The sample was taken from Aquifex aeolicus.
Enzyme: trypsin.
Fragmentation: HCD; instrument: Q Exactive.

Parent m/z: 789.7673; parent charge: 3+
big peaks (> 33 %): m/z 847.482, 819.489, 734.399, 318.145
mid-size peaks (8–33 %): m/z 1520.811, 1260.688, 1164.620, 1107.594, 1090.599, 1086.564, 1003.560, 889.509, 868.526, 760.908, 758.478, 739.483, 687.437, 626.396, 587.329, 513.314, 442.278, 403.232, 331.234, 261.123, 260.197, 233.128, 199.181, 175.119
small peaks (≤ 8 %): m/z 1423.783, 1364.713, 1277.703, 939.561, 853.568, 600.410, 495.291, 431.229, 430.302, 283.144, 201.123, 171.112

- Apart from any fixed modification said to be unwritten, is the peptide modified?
  None.

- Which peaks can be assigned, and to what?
  y2 +IK	260.197
y3 +A	331.234
y4 +V	430.302
y6 +GL	600.410
y7 +S	687.437
y8 +A	758.478
y9 +M	889.509
y10 +N	1003.560
y11 +S	1090.599
y13 +GI	1260.688
y15 +PY	1520.811
y15^2	760.908
b5	587.329
b6 +F	734.399
b7 +I	847.482
b9 +PY	1107.594
b10 +G	1164.620
b11 +I	1277.703
a7	819.489
int GI	171.112
int IS	201.123
int PY-CO	233.128
int PY	261.123
int PYG	318.145
int VSPF	431.229

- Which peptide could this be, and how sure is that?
  1. RVSPFFIPYGISNMASGLVAIK (99%)

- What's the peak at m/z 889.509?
  Ion y9 is the peak at m/z 889.509: the last 9 residues (MASGLVAIK), charge 1+.